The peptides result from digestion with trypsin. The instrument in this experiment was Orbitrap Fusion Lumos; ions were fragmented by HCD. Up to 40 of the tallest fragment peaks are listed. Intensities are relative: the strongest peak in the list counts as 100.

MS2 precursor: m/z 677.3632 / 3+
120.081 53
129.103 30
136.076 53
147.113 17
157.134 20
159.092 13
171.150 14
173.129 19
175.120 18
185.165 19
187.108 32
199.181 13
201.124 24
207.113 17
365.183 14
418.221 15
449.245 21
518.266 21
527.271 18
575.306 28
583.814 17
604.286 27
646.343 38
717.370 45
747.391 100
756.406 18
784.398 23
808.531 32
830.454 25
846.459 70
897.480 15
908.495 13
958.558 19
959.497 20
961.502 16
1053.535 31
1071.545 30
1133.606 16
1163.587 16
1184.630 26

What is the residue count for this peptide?
Residue count: 19.

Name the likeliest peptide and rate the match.
DVSRPQTLSSLVTAIDEAK, probability 99%

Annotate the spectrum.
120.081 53 [n/a]
129.103 30 [y_1-H2O]
136.076 53 [n/a]
147.113 17 [y_1]
157.134 20 [n/a]
159.092 13 [n/a]
171.150 14 [n/a]
173.129 19 [n/a]
175.120 18 [n/a]
185.165 19 [n/a]
187.108 32 [a_2]
199.181 13 [n/a]
201.124 24 [y_2-NH3]
207.113 17 [n/a]
365.183 14 [n/a]
418.221 15 [n/a]
449.245 21 [b_8²⁺]
518.266 21 [n/a]
527.271 18 [b_10-H2O²⁺]
575.306 28 [y_5]
583.814 17 [b_11-H2O²⁺]
604.286 27 [n/a]
646.343 38 [y_6]
717.370 45 [n/a]
747.391 100 [y_7]
756.406 18 [a_7]
784.398 23 [b_7]
808.531 32 [n/a]
830.454 25 [n/a]
846.459 70 [y_8]
897.480 15 [b_8]
908.495 13 [y_17²⁺]
958.558 19 [n/a]
959.497 20 [n/a]
961.502 16 [n/a]
1053.535 31 [b_10-H2O]
1071.545 30 [b_10]
1133.606 16 [y_11]
1163.587 16 [n/a]
1184.630 26 [b_11]

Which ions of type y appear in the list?
y1, y5, y6, y7, y8, y11 and y17.

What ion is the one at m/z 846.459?
m/z 846.459: y_8, the last 8 residues (VTAIDEAK), charge 1+.

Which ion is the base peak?
The identity of the m/z 747.391 peak is y_7: the last 7 residues (TAIDEAK), charge 1+.